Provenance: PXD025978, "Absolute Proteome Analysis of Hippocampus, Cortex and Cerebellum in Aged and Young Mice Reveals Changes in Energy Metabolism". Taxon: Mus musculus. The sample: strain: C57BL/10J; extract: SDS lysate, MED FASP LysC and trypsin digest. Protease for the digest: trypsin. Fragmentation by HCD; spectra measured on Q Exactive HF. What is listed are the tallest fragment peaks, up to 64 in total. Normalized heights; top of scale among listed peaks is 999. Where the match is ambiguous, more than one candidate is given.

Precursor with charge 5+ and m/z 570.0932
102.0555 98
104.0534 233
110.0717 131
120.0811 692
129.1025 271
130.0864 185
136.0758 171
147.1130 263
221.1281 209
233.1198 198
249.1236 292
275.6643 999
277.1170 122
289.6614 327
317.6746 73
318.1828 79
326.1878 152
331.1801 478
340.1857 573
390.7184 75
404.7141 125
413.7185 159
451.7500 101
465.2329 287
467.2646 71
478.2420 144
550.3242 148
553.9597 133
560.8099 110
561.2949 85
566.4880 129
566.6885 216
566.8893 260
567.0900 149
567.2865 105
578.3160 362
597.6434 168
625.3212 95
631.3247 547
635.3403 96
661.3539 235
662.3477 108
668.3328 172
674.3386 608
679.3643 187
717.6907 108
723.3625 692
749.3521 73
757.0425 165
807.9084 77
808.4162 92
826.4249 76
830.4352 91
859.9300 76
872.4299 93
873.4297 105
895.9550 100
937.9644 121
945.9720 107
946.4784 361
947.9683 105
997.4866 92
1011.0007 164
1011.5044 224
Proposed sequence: HRGNITFETMMEILRDRPSGINMK (0.90)
Molecular formula: C120H200N38O36S3
Protein's organism: Mus musculus
Precursor neutral mass: 2845.430 Da
Order not fixed by the main ion series: H1-N4, M11-E12, I13-D16, R17-M23
Ion assignments: 102.0555 imm(E); 104.0534 imm(M); 110.0717 imm(H); 120.0811 imm(F); 129.1025 y1-18; 130.0864 y1-17; 147.1130 y1; 221.1281 int. TF-28; 233.1198 b4(2+); 249.1236 int. TF; 277.1170 int. FE; 289.6614 b5(2+); 331.1801 b6-18(2+); 340.1857 b6(2+); 404.7141 b7-18(2+); 413.7185 b7(2+); 451.7500 y8(2+); 465.2329 b4; 467.2646 y12(3+); 478.2420 b8(2+); 550.3242 a5; 553.9597 y14(3+); 561.2949 b5-17; 566.4880 parent-18(5+); 566.6885 parent-17(5+); 566.8893 parent-17(5+)+i; 567.0900 parent-17(5+)+2i; 567.2865 parent-17(5+)+3i; 578.3160 b5; 597.6434 y15(3+); 631.3247 y16(3+); 635.3403 y11-17(2+); 661.3539 b6-18; 674.3386 y17(3+); 679.3643 b6; 723.3625 y18(3+); 757.0425 y19(3+); 808.4162 b7-18; 826.4249 b7; 830.4352 y14(2+); 895.9550 y15(2+); 937.9644 y16-17(2+); 946.4784 y16(2+); 1011.0007 y17(2+); 1011.5044 y17(2+)+i